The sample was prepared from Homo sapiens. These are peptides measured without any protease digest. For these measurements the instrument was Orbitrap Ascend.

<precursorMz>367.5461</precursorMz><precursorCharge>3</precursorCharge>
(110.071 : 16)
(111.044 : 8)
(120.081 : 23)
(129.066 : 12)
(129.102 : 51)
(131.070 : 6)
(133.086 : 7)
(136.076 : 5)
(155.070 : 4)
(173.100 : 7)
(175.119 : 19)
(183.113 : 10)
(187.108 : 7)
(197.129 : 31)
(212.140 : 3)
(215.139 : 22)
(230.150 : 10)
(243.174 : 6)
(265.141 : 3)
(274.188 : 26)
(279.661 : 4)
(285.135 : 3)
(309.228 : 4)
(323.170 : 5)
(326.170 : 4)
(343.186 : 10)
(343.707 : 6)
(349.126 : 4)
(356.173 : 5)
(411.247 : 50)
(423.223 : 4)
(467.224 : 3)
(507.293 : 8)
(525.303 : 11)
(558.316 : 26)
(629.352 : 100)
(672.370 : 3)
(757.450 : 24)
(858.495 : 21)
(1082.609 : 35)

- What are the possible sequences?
  EITKAFHVR
P(correct): 99%

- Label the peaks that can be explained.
  m/z 175.119: y1
m/z 274.188: y2
m/z 411.247: y3
m/z 558.316: y4
m/z 279.661: y4 2+
m/z 629.352: y5
m/z 757.450: y6
m/z 858.495: y7
m/z 326.170: b3-H2O
m/z 525.303: b5-H2O
m/z 672.370: b6-H2O
m/z 215.139: a2
m/z 212.140: int TK-H2O
m/z 230.150: int TK
m/z 285.135: int FH
m/z 356.173: int AFH
m/z 110.071: immonium H
m/z 120.081: immonium F

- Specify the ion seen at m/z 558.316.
  That's y4 at m/z 558.316, in other words the last 4 residues (FHVR), charge 1+.